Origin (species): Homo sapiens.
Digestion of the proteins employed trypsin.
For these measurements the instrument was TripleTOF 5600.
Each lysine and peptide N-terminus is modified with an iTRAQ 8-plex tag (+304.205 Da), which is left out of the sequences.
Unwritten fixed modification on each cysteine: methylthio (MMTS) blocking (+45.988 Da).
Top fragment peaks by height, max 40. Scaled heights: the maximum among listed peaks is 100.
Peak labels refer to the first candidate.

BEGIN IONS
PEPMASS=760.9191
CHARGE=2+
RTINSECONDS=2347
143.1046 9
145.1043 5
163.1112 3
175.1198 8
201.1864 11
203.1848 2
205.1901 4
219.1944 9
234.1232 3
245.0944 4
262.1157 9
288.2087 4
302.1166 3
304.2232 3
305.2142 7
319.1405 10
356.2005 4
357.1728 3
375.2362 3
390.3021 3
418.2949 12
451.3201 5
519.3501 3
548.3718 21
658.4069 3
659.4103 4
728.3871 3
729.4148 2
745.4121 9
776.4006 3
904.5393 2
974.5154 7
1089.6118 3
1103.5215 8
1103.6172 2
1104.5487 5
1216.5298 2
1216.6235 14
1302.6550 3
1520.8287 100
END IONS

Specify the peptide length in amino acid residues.
It has 10 residues.

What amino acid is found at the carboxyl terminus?
Arginine, R.

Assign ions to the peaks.
175.1198,y1 +R
288.2087,y2 +L
375.2362,y3 +S
745.4121,y6 +QIE
1103.5215,y9 +END
418.2949,b1 +L
776.4006,b4 +END
728.3871,y6-NH3
1216.6235,b8-NH3
390.3021,a1
519.3501,a2
357.1728,DQI internal

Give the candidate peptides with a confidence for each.
LENDQIESLR
Assignment confidence: 0.99